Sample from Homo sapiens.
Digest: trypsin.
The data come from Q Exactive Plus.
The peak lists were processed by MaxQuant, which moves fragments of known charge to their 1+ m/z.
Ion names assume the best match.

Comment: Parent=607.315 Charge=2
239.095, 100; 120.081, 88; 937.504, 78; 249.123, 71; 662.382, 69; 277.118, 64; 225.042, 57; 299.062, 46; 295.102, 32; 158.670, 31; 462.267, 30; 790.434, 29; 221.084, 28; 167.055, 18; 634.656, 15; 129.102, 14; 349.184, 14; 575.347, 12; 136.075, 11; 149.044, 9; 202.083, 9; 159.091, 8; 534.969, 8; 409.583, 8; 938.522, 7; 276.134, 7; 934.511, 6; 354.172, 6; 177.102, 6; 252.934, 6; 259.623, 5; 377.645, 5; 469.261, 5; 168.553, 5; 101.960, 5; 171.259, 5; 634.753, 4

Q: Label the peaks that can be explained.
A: immonium F 120.081, a2 249.123, FQ internal 276.134, b2 277.118, y3 349.184, y4 462.267, y8^2+ 469.261, y5 575.347, y6 662.382, y7 790.434, y8 937.504

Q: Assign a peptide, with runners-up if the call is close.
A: FEFQSLLSSR
Estimated probability: 99%

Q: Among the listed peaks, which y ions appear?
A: y3, y4, y5, y6, y7 and y8.

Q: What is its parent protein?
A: Polyisoprenoid diphosphate/phosphate phosphohydrolase PLPP6 (PLPP6, Q8IY26), residues 38 to 47.

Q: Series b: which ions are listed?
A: b2.

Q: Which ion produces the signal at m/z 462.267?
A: That's y4 at m/z 462.267, in other words the last 4 residues (LSSR), charge 1+.